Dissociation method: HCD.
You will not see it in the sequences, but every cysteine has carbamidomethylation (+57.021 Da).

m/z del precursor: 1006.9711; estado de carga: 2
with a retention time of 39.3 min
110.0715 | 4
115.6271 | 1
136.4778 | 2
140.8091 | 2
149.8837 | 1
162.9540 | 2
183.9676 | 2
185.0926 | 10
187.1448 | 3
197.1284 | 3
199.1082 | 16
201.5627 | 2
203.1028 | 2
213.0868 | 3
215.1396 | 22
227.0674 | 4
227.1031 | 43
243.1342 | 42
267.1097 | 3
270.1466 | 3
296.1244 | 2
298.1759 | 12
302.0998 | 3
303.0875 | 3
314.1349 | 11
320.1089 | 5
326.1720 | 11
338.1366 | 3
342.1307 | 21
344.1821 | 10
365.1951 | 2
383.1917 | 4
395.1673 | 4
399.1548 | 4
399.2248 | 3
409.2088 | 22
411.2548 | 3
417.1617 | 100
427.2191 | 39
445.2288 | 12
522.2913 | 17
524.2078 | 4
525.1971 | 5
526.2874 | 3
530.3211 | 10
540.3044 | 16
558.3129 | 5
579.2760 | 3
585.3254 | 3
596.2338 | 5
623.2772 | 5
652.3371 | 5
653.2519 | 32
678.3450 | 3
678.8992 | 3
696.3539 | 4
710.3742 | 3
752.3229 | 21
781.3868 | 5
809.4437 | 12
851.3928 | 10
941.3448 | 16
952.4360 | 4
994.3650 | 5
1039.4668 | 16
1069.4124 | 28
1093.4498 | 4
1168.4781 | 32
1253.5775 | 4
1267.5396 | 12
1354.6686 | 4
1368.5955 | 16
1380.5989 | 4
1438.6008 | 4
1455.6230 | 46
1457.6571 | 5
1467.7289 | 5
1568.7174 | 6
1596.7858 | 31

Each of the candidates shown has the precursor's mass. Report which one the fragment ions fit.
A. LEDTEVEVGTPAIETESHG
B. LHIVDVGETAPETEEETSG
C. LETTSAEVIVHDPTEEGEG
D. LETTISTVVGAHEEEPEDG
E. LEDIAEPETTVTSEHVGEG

Answer: D

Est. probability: 99%
Peak assignments:
110.0715,Imm-H
185.0926,TT-H2O internal
199.1082,EP-CO internal
203.1028,TT internal
215.1396,a2
227.1031,EP internal
243.1342,b2
267.1097,HE internal
302.0998,y3-H2O
320.1089,y3
326.1720,b3-H2O
342.1307,PED internal
344.1821,b3
365.1951,VGAH internal
395.1673,GAHE internal
399.1548,y4-H2O
417.1617,y4
427.2191,b4-H2O
445.2288,b4
525.1971,HEEE internal
530.3211,a5
540.3044,b5-H2O
558.3129,b5
941.3448,y8
994.3650,y9-H2O
1069.4124,y10
1168.4781,y11
1267.5396,y12
1368.5955,y13
1455.6230,y14
1467.7289,b14
1568.7174,y15
1596.7858,b15